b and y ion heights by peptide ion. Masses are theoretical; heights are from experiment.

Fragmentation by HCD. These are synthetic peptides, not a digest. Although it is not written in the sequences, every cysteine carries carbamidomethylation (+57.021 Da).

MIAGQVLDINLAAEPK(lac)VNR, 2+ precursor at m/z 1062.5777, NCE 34
• 175.119	16 "y1"
• 245.132	23 "b2"
• 289.162	12 "y2"
• 316.169	9 "b3"
• 373.190	5 "b4"
• 388.230	6 "y3"
• 501.249	15 "b5"
• 588.346	2 "y4"
• 600.317	13 "b6"
• 685.399	100 "y5"
• 713.401	3 "b7"
• 814.442	23 "y6"
• 828.428	8 "b8"
• 885.479	38 "y7"
• 956.516	56 "y8"
• 1055.555	2 "b10"
• 1069.600	27 "y9"
• 1168.639	3 "b11"
• 1183.643	68 "y10"
• 1239.677	1 "b12"
• 1296.727	42 "y11"
• 1411.754	54 "y12"
• 1524.838	60 "y13"
• 1536.809	1 "b15"
• 1623.906	20 "y14"
• 1751.965	1 "y15"
• 1808.986	4 "y16"
• 1880.024	3 "y17"

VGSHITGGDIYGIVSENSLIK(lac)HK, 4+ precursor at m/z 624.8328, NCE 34
• 147.113	10 "y1"
• 157.097	2 "b2"
• 284.172	18 "y2"
• 381.188	10 "b4"
• 399.248	1 "y6^2+"
• 412.698	10 "b9^2+"
• 456.269	3 "y7^2+"
• 469.241	2 "b10^2+"
• 484.288	30 "y3"
• 494.272	25 "b5"
• 520.790	4 "y8^2+"
• 564.306	30 "y9^2+"
• 579.283	1 "b12^2+"
• 595.320	10 "b6"
• 597.372	17 "y4"
• 613.841	29 "y10^2+"
• 652.341	4 "b7"
• 670.383	5 "y11^2+"
• 698.893	22 "y12^2+"
• 709.363	5 "b8"
• 710.456	10 "y5"
• 780.425	8 "y13^2+"
• 793.396	2 "b16^2+"
• 797.488	13 "y6"
• 824.390	100 "b9"
• 911.531	20 "y7"
• 937.474	43 "b10"
• 950.476	7 "b19^2+"
• 1040.573	11 "y8"
• 1100.537	2 "b11"
• 1127.605	43 "y9"
• 1157.559	10 "b12"
• 1226.674	14 "y10"
• 1270.643	2 "b13"

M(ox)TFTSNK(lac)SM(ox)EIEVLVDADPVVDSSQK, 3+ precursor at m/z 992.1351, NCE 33
• 147.113	20 "y1"
• 249.090	13 "b2"
• 396.159	14 "b3"
• 430.230	17 "y8^2+"
• 449.235	31 "y4"
• 564.262	35 "y5"
• 631.257	51 "b10^2+"
• 663.331	28 "y6"
• 752.321	21 "b12^2+"
• 859.452	100 "y8"
• 898.398	35 "b7"
• 974.479	46 "y9"
• 1045.516	27 "y10"
• 1160.543	54 "y11"
• 1259.611	44 "y12"
• 1261.508	39 "b10"
• 1372.695	22 "y13"